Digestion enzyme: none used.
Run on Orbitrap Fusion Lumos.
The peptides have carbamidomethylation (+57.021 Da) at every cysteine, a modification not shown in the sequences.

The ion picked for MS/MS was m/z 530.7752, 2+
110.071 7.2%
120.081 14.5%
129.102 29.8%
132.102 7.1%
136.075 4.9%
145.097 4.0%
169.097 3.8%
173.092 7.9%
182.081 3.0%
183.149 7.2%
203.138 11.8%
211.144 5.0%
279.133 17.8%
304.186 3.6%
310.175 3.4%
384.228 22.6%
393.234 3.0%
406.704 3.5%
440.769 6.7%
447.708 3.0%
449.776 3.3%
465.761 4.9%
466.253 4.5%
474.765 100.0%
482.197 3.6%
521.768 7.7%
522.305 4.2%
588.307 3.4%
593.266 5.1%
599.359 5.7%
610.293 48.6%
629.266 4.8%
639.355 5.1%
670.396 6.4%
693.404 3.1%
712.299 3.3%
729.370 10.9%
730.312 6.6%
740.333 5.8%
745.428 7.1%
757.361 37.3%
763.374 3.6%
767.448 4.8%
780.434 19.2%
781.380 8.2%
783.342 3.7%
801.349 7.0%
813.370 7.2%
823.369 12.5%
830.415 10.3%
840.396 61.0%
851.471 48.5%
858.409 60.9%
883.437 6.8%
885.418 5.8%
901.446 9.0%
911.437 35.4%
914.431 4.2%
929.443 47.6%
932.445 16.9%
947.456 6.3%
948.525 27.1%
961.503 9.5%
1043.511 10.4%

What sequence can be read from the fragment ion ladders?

With m/z 530.7752 and charge 2+, the precursor has a neutral mass of 1059.536 Da.

Start at 19.018 (water plus a proton) and follow the y series from the C-terminus:
y1 132.102: +113.084 = L/I
y2 203.138: +71.036 = A
y3 304.186: +101.048 = T
y5 588.307: +284.121 = maybe F + H; order not shown
y(n) 932.445: +344.138 = a stretch of undetermined residues
From the last y ion up to MH+: 128.10 = K

We read the b series from the N-terminus, starting from a proton (1.007):
b(n) 610.293: +609.286 = a stretch of undetermined residues
b(n) 757.361: +147.068 = F
b(n) 858.409: +101.048 = T
b(n) 929.443: +71.034 = A
Mass difference, last b ion to MH+ minus H2O: 113.09 = L/I

Across the two ladders, b 610.293 to the complement of y 588.307: 137.05 = H

That gives K[344.138]HFTAL; these steps do not settle the rest. Each L may be isoleucine.

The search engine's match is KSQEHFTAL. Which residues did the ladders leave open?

344.138 Da is SQE, whose residues add up to 344.133.
Whole peptide: calculated 1059.535 Da, measured 1059.536.

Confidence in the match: high
Ion assignments: 840.396 [b7-H2O] | 858.409 [b7] | 610.293 [b5] | 929.443 [b8] | 757.361 [b6] | 911.437 [b8-H2O] | 932.445 [y8] | 120.081 [F immonium] | 203.138 [y2] | 729.370 [a6] | 830.415 [a7] | 901.446 [a8] | 173.092 [TA internal] | 521.768 [precursor-H2O²⁺] | 110.071 [H immonium] | 132.102 [y1] | 740.333 [b6-NH3] | 593.266 [b5-NH3] | 914.431 [y8-H2O] | 145.097 [TA-CO internal] | 482.197 [SQEH internal] | 304.186 [y3] | 588.307 [y5]